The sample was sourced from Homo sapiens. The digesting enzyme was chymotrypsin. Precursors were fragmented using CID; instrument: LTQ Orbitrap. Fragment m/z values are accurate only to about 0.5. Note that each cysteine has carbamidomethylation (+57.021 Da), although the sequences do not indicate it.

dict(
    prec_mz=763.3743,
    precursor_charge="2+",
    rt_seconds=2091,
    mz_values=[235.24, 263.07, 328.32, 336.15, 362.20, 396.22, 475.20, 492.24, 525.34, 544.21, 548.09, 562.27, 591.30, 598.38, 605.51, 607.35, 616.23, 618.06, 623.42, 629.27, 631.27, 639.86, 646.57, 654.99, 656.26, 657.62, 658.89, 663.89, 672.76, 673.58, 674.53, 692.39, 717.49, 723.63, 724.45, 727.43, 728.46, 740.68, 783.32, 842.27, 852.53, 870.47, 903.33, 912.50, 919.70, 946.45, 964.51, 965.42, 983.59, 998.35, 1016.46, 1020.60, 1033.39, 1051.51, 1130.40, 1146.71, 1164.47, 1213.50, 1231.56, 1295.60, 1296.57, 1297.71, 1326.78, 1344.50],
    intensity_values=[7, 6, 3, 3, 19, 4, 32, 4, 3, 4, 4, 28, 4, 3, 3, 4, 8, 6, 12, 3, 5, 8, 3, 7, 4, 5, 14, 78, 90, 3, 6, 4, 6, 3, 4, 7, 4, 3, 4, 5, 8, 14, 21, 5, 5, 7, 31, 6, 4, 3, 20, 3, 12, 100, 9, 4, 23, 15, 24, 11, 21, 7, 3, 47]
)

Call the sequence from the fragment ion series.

Neutral precursor mass: 1524.734 Da, from m/z 763.3743 at charge 2+.

The y-ion series, read from the C-terminus, with a start of 19.018 (water plus a proton):
y(n) 396.22: +377.20 = a gap, not read here
y(n) 623.42: +227.20 = a gap (could be A + R, or K/Q + V, or L/I + N, in either order)
y(n) 964.51: +341.09 = a gap, not read here
y(n) 1051.51: +87.00 = S
y(n) 1164.47: +112.96 = L/I
Intact peptide (MH+) less the final y ion: 361.27 = a gap, not read here

b ladder, read from the N-terminal end, beginning with a proton (1.007):
b2 263.07: +262.06 = a gap (could be D + F, or D + M(+15.99), or M + M, or V + Y, in either order)
b3 362.20: +99.13 = V
b4 475.20: +113.00 = L/I
b5 562.27: +87.07 = S
b(n) 903.33: +341.06 = a gap, not read here
b(n) 1016.46: +113.13 = L/I
b(n) 1130.40: +113.94 = N
b(n) 1231.56: +101.16 = T
b(n) 1344.50: +112.94 = L/I
Between the last b ion and the whole peptide (MH+ - H2O): 163.23 = Y

Together the steps give [gap 262.06]VLS[gap 341.06]LNTLY, with each open stretch written as its mass. I and L are not distinguished.

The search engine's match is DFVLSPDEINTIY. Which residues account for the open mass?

262.06 = DF (calculated 262.095)
341.06 = PDE (calculated 341.122)
The peptide's calculated mass is 1524.735 Da.

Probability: 0.99
Identified fragments:
m/z 396.22: y3+
m/z 623.42: y5+
m/z 964.51: y8+
m/z 1051.51: y9+
m/z 1164.47: y10+
m/z 263.07: b2+
m/z 362.20: b3+
m/z 475.20: b4+
m/z 562.27: b5+
m/z 903.33: b8+
m/z 1016.46: b9+
m/z 1130.40: b10+
m/z 1231.56: b11+
m/z 1344.50: b12+
m/z 492.24: y4-H2O+
m/z 946.45: y8-H2O+
m/z 1033.39: y9-H2O+
m/z 544.21: b5-H2O+
m/z 998.35: b9-H2O+
m/z 1213.50: b11-H2O+
m/z 235.24: a2+
m/z 631.27: a6+
m/z 965.42: y8+ 13C